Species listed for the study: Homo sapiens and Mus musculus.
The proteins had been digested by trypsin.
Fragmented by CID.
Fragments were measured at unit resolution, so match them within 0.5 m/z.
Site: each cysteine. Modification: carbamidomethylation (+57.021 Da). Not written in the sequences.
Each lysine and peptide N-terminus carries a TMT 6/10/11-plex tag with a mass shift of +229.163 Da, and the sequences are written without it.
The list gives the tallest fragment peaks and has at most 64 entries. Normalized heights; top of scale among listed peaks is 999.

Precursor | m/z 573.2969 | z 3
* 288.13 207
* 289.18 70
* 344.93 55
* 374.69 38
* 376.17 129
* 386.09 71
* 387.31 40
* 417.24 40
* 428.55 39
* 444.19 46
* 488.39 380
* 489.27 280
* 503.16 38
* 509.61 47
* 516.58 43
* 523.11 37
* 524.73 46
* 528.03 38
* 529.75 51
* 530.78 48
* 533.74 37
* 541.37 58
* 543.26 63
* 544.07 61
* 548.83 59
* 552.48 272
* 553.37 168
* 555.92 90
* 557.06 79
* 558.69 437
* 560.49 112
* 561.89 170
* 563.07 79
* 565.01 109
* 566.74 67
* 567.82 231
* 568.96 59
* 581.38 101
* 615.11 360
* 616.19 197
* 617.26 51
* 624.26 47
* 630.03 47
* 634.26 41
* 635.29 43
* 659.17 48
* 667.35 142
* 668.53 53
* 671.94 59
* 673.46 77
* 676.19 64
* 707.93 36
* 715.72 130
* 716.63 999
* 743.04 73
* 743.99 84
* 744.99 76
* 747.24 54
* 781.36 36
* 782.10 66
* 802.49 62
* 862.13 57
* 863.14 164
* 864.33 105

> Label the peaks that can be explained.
{"386.09": "y4", "615.11": "y7", "503.16": "b3", "634.26": "b4", "488.39": "b7²⁺", "552.48": "b8²⁺", "715.72": "b12²⁺", "743.99": "b13²⁺"}

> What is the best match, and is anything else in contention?
SVSMLDLQGDGPGGR (prob. 98%)

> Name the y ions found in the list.
y4 and y7.

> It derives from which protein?
Ras/Rap GTPase-activating protein SynGAP (SYNGAP1, Q96PV0, Homo sapiens), residues 840 to 854; it is shared, with other genes numbering 1.